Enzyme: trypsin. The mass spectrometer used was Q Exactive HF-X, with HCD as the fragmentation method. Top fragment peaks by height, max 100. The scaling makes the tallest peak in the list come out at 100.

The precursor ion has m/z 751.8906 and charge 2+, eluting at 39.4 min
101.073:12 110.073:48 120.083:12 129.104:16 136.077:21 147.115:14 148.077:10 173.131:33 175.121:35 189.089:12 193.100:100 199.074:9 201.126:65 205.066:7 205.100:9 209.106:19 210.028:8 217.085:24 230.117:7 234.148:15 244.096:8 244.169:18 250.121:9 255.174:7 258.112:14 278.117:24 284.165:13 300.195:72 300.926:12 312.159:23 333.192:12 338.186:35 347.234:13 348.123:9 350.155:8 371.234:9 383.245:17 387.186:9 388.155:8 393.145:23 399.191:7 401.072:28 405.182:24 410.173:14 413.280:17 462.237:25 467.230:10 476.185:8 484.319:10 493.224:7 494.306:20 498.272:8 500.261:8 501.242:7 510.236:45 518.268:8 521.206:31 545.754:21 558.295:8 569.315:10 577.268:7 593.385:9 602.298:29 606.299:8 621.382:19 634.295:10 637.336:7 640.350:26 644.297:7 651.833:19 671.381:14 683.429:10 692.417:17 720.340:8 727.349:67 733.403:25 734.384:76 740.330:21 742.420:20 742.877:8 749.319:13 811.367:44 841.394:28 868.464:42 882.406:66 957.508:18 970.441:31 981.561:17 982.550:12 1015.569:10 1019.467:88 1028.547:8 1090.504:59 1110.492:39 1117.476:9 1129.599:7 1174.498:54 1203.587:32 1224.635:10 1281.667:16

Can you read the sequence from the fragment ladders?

Precursor at m/z 751.8906 and 2+, hence neutral mass 1501.767 Da.

With water plus a proton (19.018) as the starting point, the y ladder from the C-terminus reads:
y1 175.121: +156.103 = R
y3 333.192: +158.071 = perhaps A + S, or G + T (order unknown)
y4 462.237: +129.045 = E
y5 577.268: +115.031 = D
y6 740.330: +163.062 = Y
y7 811.367: +71.037 = A
y8 882.406: +71.039 = A
y9 1019.467: +137.061 = H
y10 1090.504: +71.037 = A
y11 1203.587: +113.083 = L/I
From the last y ion up to MH+: 299.19 = a gap, left open

b-ion series, N-terminus onward, starting at 1.007 (a proton):
b2 201.126: +200.119 = perhaps L/I + S, or T + V (order unknown)
b3 300.195: +99.069 = V
b4 413.280: +113.085 = L/I
b5 484.319: +71.039 = A
b6 621.382: +137.063 = H
b7 692.417: +71.035 = A

Together the steps give (200.119 Da)VLAHAAYDE(158.071 Da)R, with each open stretch written as its mass. L is written for L/I.

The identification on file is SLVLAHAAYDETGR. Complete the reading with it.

200.119: SL, 200.116 by calculation
158.071: TG, 158.069 by calculation
Calculated mass 1501.753 Da; observed 1501.767 Da.

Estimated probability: 0.99
Matched peaks:
1019.467,y9
300.195,b3
882.406,y8
201.126,b2
1090.504,y10
110.073,immonium H
510.236,y9 2+
811.367,y7
175.121,y1
173.131,a2
1203.587,y11
602.298,y11 2+
462.237,y4
136.077,immonium Y
740.330,y6
545.754,y10 2+
621.382,b6
651.833,y12 2+
413.280,b4
692.417,b7
333.192,y3
484.319,b5
593.385,a6
577.268,y5